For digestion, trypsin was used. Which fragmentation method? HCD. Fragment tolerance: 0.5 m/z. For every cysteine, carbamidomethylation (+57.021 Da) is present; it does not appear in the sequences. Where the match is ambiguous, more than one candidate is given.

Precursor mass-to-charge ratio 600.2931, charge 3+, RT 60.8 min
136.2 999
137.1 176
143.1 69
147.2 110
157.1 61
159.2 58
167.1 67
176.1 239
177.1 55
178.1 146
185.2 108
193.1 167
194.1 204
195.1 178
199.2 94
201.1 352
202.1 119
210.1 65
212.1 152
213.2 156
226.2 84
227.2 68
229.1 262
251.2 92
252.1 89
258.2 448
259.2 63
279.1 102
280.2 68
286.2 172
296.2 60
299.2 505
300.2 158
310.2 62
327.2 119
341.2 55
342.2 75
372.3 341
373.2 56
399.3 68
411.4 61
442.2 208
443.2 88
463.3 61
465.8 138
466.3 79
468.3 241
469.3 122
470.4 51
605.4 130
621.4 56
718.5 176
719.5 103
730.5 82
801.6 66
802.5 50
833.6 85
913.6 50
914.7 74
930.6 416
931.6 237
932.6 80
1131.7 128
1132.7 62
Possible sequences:
1) YYDLISNPDIHGTYK: near certain
PTMs: none | Molecular formula: C83H119N19O26 | Theoretical neutral mass: 1797.8574 Da | Backbone bonds with an ion: 11 of 14 | Precursor neutral mass: 1797.857 Da | Specificity: one end was not made by the enzyme | Order not fixed by the main ion series: S6-N7
Matched peaks: 147.2 [y1], 310.2 [y2], 411.4 [y3], 468.3 [y4], 605.4 [y5], 718.5 [y6], 833.6 [y7], 930.6 [y8], 465.8 [y8^2], 1131.7 [y10], 327.2 [b2], 442.2 [b3], 913.6 [y8-17], 299.2 [a2], 136.2 [immonium Y], 719.5 [y6 13C], 931.6 [y8 13C], 1132.7 [y10 13C]